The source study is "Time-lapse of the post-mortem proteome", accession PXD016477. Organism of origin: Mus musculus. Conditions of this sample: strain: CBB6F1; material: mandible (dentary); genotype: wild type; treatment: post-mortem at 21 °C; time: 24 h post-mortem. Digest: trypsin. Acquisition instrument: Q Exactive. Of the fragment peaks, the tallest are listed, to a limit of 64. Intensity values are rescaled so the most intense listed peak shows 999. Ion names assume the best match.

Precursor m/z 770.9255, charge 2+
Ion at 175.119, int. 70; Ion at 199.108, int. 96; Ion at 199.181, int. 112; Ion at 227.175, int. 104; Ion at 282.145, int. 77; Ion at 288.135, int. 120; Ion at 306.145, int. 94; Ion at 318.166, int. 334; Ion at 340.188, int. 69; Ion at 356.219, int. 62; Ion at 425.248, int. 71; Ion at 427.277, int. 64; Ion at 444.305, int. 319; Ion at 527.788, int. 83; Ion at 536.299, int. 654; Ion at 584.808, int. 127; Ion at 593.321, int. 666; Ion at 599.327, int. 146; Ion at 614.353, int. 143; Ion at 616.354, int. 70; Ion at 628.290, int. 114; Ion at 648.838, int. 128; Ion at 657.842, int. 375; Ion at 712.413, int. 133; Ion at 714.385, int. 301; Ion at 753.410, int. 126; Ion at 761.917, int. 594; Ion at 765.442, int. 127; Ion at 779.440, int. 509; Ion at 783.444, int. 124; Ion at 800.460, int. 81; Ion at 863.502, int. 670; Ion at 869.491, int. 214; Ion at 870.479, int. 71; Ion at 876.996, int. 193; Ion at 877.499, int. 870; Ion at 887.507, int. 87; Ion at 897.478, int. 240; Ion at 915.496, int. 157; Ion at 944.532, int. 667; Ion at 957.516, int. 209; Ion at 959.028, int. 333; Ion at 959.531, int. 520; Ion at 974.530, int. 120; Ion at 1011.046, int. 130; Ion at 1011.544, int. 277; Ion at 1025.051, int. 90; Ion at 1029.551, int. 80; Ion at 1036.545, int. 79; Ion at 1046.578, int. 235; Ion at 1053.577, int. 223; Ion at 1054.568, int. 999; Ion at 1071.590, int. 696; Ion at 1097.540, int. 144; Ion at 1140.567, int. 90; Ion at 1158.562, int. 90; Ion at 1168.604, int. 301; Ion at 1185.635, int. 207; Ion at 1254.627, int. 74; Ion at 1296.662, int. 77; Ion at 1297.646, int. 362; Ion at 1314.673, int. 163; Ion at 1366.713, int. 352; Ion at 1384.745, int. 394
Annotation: 175.119: y1 +R | 444.305: y3 +IR | 616.354: y5 +GD | 887.507: y8 +SAL | 974.530: y9 +S | 1071.590: y10 +P | 536.299: y10 2+ | 1185.635: y11 +N | 593.321: y11 2+ | 1314.673: y12 +E | 657.842: y12 2+ | 714.385: y13 2+ +L | 227.175: b2 +LL | 356.219: b3 +E | 1097.540: b11 | 427.277: y3-NH3 | 599.327: y5-NH3 | 712.413: y6-NH3 | 783.444: y7-NH3 | 869.491: y8-H2O | 870.479: y8-NH3 | 957.516: y9-NH3 | 1053.577: y10-H2O | 1054.568: y10-NH3 | 527.788: y10-NH3 2+ | 1168.604: y11-NH3 | 584.808: y11-NH3 2+ | 1296.662: y12-H2O | 1297.646: y12-NH3 | 648.838: y12-H2O 2+ | 199.181: a2 | 761.917: precursor-H2O 2+
Likeliest peptide: LLENPSSALGDIRR
Certainty: confident, 99%
Theoretical neutral mass: 1539.8369 Da
Precursor error: -0.3 ppm
Bonds covered: 9 of 13
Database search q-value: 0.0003
Taxon: Mus musculus